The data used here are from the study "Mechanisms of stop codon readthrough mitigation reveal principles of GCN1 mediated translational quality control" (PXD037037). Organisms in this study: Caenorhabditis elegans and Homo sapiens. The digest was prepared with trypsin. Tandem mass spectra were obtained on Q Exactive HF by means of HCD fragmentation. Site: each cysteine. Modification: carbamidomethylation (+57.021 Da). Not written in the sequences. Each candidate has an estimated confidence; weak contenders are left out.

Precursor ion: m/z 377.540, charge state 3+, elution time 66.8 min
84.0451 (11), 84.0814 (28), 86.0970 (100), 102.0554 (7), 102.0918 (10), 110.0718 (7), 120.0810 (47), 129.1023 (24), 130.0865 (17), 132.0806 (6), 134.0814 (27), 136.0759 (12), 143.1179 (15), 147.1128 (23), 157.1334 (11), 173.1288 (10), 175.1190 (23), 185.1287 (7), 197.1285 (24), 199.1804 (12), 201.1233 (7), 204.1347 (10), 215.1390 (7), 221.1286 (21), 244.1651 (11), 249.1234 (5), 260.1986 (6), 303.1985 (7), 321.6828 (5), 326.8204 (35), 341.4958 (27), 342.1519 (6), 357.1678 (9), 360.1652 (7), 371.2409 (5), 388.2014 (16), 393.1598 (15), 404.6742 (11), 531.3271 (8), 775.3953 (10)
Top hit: ELIDEIRDK (confidence 90%)
PTMs: none; Molecular formula: C48H83N13O18; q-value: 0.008; Neutral mass: 1129.598 Da; Residues whose order the peaks leave open: E1-I3, D4-E5, I6-D8
Fragment matches:
84.0451 11 imm E-H2O
84.0814 28 imm K-NH3
86.0970 100 imm L/I
102.0554 7 a1
102.0918 10 none
110.0718 7 none
120.0810 47 none
129.1023 24 y1-H2O
130.0865 17 y1-NH3
132.0806 6 none
134.0814 27 none
136.0759 12 none
143.1179 15 none
147.1128 23 y1
157.1334 11 none
173.1288 10 none
175.1190 23 none
185.1287 7 none
197.1285 24 none
199.1804 12 none
201.1233 7 none
204.1347 10 none
215.1390 7 a2
221.1286 21 none
244.1651 11 none
249.1234 5 none
260.1986 6 none
303.1985 7 none
321.6828 5 y5-H2O++
326.8204 35 none
341.4958 27 none
342.1519 6 none
357.1678 9 none
360.1652 7 none
371.2409 5 none
388.2014 16 y6++
393.1598 15 none
404.6742 11 none
531.3271 8 y4
775.3953 10 y6